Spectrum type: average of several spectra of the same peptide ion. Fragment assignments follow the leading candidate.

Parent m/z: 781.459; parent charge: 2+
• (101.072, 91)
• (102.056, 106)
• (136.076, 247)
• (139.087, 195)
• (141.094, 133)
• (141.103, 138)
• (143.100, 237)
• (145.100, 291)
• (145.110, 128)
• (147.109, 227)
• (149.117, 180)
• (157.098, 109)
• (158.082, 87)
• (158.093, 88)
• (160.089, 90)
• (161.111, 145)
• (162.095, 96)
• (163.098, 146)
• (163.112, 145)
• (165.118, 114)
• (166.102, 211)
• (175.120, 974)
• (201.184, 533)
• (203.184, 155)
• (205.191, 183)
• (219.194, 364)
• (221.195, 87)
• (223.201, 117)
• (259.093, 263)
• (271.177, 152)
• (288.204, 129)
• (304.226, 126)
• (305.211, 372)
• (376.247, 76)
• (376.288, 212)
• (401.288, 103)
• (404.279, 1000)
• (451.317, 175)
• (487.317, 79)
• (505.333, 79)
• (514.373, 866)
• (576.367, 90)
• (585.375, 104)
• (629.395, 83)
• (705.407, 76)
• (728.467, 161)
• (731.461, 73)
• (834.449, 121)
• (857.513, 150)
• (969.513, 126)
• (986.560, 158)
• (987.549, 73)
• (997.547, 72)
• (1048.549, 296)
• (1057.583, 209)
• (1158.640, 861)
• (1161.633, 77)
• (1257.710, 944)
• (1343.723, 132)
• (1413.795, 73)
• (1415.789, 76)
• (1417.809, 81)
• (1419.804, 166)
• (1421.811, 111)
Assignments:
175.120,y1 +R
288.204,y2 +L
401.288,y3 +L
514.373,y4 +I
629.395,y5 +D
728.467,y6 +V
857.513,y7 +E
986.560,y8 +E
1057.583,y9 +A
1158.640,y10 +T
404.279,b1 +(itraq8)-V
505.333,b2 +T
576.367,b3 +A
705.407,b4 +E
834.449,b5 +E
1048.549,b7 +VD
1161.633,b8 +I
158.093,y1-NH3
271.177,y2-NH3
487.317,b2-H2O
376.288,a1
259.093,int. EE
102.056,immonium E
305.211,cleaved tag
987.549,y8 13C
Rank 1: (itraq8)-VTAEEVDILLR (high)
Modifications: an iTRAQ 8-plex tag on the N-terminus | Theoretical neutral mass: 1560.9030 Da | Share of listed intensity explained: 50% | Cleavages seen: 10 of 10 | Protein: Anaerobic glycerol-3-phosphate dehydrogenase subunit A (glpA, P0A9C0) | Residues: 283-293 | Organism: Escherichia coli | Residues whose order the peaks leave open: none

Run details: The sample under study is from Escherichia coli. Fragmentation by HCD.